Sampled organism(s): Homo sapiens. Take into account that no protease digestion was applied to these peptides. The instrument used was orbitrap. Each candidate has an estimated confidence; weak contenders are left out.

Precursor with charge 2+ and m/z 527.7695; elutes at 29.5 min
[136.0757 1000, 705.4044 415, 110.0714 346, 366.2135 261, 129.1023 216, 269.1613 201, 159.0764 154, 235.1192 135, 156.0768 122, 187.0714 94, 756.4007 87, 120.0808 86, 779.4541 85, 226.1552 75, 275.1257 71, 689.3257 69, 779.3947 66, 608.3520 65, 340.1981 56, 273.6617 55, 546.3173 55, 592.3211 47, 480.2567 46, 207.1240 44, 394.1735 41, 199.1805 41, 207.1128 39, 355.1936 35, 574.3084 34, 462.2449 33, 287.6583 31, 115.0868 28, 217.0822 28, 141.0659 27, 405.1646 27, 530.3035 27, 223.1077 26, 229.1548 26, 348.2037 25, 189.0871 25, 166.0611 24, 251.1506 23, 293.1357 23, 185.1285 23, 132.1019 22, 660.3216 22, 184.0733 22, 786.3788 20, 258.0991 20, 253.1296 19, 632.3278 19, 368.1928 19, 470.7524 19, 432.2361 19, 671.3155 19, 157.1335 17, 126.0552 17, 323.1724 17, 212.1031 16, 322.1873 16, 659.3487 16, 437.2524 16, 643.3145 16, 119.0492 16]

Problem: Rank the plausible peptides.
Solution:
1) DAYPKNPHL	confident, 99%

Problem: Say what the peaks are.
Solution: 132.1019 is y1 +L, 269.1613 is y2 +H, 366.2135 is y3 +P, 480.2567 is y4 +N, 608.3520 is y5 +K, 705.4044 is y6 +P, 187.0714 is b2 +DA, 689.3257 is b6, 786.3788 is b7 +P, 251.1506 is y2-18, 348.2037 is y3-18, 462.2449 is y4-18, 671.3155 is b6-18, 159.0764 is a2, 207.1240 is int PH-28, 212.1031 is int NP, 226.1552 is int PK, 235.1192 is int PH, 340.1981 is int PKN, 437.2524 is int PKNP, 574.3084 is int PKNPH, 110.0714 is imm(H), 136.0757 is imm(Y)

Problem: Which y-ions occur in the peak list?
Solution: y1, y2, y3, y4, y5 and y6.

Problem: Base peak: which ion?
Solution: Ion: imm(Y). m/z: 136.0757. Corresponds to the immonium ion of tyrosine.